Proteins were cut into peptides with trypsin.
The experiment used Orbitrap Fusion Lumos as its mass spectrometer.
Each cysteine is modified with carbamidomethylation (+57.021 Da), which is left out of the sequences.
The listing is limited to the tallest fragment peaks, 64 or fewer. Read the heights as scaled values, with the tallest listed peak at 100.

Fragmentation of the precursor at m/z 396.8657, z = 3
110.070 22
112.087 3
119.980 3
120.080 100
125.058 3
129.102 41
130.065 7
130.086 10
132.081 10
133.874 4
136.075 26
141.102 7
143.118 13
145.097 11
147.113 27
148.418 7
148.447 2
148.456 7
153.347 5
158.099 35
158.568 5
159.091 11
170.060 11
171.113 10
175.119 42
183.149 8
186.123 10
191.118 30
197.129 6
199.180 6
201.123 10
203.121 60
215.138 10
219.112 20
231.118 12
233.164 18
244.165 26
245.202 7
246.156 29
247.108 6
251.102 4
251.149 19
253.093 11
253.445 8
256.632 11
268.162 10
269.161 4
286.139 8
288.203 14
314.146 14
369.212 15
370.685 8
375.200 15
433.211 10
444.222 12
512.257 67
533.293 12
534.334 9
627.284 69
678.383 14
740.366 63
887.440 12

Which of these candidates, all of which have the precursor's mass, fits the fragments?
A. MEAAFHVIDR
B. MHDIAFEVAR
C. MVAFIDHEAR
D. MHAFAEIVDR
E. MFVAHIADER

C, MVAFIDHEAR. How many b and y ions does each candidate match? 1 for A, 2 for B, 12 for C, 1 for D and 3 for E.

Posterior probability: 99%
Annotated peaks: 110.070: H immonium, 112.087: R-NH3 immonium, 120.080: F immonium, 143.118: internal-VA-CO, 171.113: internal-VA, 175.119: y1, 191.118: internal-AF-CO, 203.121: a2, 219.112: internal-AF, 231.118: b2, 246.156: y2, 253.093: internal-DH, 256.632: y4++, 314.146: y5++, 370.685: y6++, 375.200: y3, 444.222: y7++, 512.257: y4, 627.284: y5, 740.366: y6, 887.440: y7